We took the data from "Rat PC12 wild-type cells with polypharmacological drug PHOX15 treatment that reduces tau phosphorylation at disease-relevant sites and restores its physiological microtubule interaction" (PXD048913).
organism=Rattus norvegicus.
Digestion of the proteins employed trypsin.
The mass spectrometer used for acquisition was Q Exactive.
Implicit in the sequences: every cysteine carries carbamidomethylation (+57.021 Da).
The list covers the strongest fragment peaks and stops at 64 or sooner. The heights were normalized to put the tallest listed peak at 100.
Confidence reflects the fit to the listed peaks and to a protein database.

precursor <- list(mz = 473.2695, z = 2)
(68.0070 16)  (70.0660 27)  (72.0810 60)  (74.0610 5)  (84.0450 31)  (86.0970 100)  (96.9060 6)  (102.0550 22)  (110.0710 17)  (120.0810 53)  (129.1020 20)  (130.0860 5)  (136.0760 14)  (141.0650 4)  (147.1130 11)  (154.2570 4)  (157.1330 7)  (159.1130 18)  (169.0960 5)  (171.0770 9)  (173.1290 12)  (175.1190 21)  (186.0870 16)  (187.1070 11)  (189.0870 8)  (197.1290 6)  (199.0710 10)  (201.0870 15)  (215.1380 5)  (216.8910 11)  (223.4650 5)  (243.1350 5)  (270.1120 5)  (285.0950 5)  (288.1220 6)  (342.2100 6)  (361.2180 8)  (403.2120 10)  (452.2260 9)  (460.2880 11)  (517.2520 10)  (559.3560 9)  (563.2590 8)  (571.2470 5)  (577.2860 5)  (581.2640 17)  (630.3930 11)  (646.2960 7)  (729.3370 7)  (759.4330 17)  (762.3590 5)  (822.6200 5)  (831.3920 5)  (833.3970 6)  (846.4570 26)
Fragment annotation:
175.1190 → y1 +R
361.2180 → y3 +SV
460.2880 → y4 +V
559.3560 → y5 +V
630.3930 → y6 +A
759.4330 → y7 +E
846.4570 → y8 +S
187.1070 → b2 +VS
169.0960 → b2-H2O
159.1130 → a2
72.0810 → V immonium
84.0450 → E-H2O immonium
102.0550 → E immonium
First choice: VSEAVVSVR
Assignment confidence: 99%
PTMs: none | Theoretical neutral mass: 944.5291 Da | Precursor error: -4.9 ppm | Explained intensity: 33% | Species: Rattus norvegicus | Precursor neutral mass: 944.524 Da